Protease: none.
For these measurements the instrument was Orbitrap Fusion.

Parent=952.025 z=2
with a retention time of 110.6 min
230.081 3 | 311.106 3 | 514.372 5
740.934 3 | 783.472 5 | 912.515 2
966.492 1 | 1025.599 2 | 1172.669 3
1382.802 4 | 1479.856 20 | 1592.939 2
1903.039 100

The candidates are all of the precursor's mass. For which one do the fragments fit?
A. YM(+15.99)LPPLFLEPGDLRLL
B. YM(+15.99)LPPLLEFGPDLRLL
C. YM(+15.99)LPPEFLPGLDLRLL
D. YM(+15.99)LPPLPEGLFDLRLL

Which one? A, YM(+15.99)LPPLFLEPGDLRLL. Counting the matched b and y ions gives 9 for A, 7 for B, 5 for C and 6 for D.

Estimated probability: 99%
Annotated peaks: 311.106 b2, 514.372 y4, 783.472 y7, 912.515 y8, 1025.599 y9, 1172.669 y10, 1382.802 y12, 1479.856 y13, 1592.939 y14, 1903.039 precursor